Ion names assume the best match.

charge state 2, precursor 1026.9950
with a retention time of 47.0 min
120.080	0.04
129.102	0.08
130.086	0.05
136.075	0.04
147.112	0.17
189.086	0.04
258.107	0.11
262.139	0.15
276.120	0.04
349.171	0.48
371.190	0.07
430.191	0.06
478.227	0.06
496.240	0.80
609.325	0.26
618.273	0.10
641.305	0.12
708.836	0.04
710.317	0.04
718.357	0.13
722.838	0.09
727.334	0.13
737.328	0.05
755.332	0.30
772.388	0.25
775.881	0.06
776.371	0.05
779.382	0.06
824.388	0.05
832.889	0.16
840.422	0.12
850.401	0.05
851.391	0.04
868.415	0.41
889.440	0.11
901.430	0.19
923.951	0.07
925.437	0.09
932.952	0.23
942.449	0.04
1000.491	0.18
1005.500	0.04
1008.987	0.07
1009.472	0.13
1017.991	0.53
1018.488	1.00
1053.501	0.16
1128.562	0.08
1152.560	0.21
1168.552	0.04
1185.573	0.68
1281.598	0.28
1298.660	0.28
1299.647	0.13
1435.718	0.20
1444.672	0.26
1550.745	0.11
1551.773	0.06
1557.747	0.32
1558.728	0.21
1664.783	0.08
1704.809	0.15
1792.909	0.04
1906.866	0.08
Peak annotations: y1 +K (147.112), y2 +D (262.139), y3 +S (349.171), y4 +F (496.240), y5 +I (609.325), y6 +Y (772.388), y7 +E (901.430), y8 +V (1000.491), y9 +Q (1128.562), y10 +G (1185.573), y11 +L (1298.660), y12 +H (1435.718), y12++ (718.357), y13 +D (1550.745), y13++ (775.881), y14 +N (1664.783), y14++ (832.889), y15++ +L (889.440), y16++ +S (932.952), b2 +ST (189.086), b3 +S (276.120), b6 +LND (618.273), b7 +H (755.332), b8 +L (868.415), b9 +G (925.437), b10 +Q (1053.501), b11 +V (1152.560), b12 +E (1281.598), b12++ (641.305), b13 +Y (1444.672), b13++ (722.838), b14 +I (1557.747), b14++ (779.382), b15 +F (1704.809), b17 +SD (1906.866), y1-H2O (129.102), y1-NH3 (130.086), y4-H2O (478.227), y10-NH3 (1168.552), y14-NH3++ (824.388), y16-H2O++ (923.951), b3-H2O (258.107), b4-H2O (371.190), b7-H2O (737.328), b8-H2O (850.401), b8-NH3 (851.391), a7 (727.334), a8 (840.422), precursor-H2O++ (1017.991), precursor-NH3++ (1018.488), internal SLND (430.191), immonium F (120.080), immonium Y (136.075)
Peptide call: STSLNDHLGQVEYIFSDK [99%]
PTMs: none | Theoretical neutral mass: 2051.9800 Da | Bond coverage: 16 of 17 | Measured neutral mass: 2051.975 Da

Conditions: Recorded for this sample: run type: standard. Tandem mass spectra were obtained by HCD. The peptides are synthetic standards.